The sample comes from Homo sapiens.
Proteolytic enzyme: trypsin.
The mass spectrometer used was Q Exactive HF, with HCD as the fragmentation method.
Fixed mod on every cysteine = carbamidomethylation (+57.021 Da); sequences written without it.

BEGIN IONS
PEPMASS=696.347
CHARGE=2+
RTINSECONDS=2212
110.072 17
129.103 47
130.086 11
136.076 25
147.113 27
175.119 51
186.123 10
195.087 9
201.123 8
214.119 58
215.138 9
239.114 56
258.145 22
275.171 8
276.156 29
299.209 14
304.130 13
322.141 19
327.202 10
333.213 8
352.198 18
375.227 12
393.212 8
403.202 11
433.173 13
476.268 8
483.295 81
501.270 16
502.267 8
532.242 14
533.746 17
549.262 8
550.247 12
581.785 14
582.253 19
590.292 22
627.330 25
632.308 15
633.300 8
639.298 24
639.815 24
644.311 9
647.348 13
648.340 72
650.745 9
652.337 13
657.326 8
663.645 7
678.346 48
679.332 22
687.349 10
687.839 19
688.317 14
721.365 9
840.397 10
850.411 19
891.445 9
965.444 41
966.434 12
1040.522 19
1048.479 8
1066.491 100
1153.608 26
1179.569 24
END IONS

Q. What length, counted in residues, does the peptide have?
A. It has 12 residues.

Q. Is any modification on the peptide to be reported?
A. Modified: yes (deamidation on N8).

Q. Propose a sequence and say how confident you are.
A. THLSLSHN(+0.98)PEQK, 95%

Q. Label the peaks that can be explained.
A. 239.11 is b2, 129.10 is y1-H2O, 147.11 is y1, 1153.61 is y10, 258.15 is y2-NH3, 687.84 is p-NH3 2+, 352.20 is b3, 110.07 is immonium H, 501.27 is y4, 130.09 is y1-NH3, 840.40 is y7, 687.35 is p-H2O 2+, 891.45 is b8, 275.17 is y2

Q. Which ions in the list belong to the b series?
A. b2, b3 and b8.

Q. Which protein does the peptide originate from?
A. C-1-tetrahydrofolate synthase, cytoplasmic (MTHFD1, P11586), residues 867 to 878.

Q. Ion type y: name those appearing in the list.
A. y1, y2, y4, y7 and y10.